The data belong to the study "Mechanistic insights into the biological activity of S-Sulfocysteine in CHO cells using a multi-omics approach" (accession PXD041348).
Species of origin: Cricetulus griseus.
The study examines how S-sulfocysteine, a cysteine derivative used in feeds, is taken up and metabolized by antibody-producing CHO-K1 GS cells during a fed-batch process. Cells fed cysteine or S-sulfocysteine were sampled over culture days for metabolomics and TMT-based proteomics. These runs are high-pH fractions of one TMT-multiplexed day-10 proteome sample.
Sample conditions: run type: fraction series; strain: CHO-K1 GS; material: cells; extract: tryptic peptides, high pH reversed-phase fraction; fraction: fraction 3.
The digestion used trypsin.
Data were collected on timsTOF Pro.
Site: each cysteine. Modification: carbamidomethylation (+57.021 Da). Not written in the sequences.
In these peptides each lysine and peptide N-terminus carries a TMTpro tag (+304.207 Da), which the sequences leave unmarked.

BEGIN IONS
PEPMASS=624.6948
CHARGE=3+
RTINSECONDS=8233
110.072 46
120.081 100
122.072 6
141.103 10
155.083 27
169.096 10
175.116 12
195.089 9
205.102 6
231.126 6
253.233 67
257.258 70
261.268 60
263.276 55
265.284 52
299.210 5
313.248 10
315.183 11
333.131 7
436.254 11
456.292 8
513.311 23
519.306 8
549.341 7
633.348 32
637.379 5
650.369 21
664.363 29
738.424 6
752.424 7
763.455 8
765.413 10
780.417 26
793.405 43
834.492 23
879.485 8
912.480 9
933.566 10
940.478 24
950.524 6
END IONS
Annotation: y3 at 637.38, y4 at 738.42, b2 at 519.31, b3 at 633.35, b4 at 780.42, b5 at 879.49, b6 at 950.52, a4 at 752.42, F immonium at 120.08
Interpretation: VDNFVALATGEK - 85%
Modifications: only the fixed ones; Chemical formula: C72[13C]14H140N16[15N]4O25; Calculated mass: 1871.0650 Da; Precursor mass error: -1.3 ppm; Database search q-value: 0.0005; Source protein: Peptidyl-prolyl cis-trans isomerase (Ppib, G3H533); Organism: Cricetulus griseus; Peptide ends: one end was not made by the enzyme; Order not fixed by the main ion series: V1-D2, L7-A8, G10-K12